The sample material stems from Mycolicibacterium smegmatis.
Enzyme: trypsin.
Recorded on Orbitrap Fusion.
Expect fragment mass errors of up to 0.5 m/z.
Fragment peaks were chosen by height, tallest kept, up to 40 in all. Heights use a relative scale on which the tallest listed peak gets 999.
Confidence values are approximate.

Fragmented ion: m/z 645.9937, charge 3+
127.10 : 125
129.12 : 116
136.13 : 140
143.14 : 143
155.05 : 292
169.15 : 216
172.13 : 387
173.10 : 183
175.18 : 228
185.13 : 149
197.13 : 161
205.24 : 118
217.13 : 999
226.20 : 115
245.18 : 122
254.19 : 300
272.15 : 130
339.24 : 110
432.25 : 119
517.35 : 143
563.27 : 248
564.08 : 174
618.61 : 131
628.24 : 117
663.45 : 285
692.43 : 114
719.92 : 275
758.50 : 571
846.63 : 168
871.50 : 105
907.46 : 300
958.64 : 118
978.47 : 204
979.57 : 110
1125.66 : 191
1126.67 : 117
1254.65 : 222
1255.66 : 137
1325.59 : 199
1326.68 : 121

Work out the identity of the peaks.
m/z 175.18: y1+
m/z 217.13: a2+
m/z 245.18: b2+
m/z 432.25: y3+
m/z 563.27: y4+ or y9++
m/z 628.24: y10++
m/z 663.45: y11++
m/z 692.43: y5+
m/z 719.92: y12++
m/z 846.63: y15++
m/z 907.46: y7+
m/z 958.64: b9+
m/z 978.47: y8+
m/z 979.57: y8+ iso1
m/z 1125.66: y9+
m/z 1126.67: y9+ iso1
m/z 1254.65: y10+
m/z 1255.66: y10+ iso1
m/z 1325.59: y11+
m/z 1326.68: y11+ iso1

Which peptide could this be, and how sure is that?
1. MIGPVIAEFASQEMKER (confidence 99%)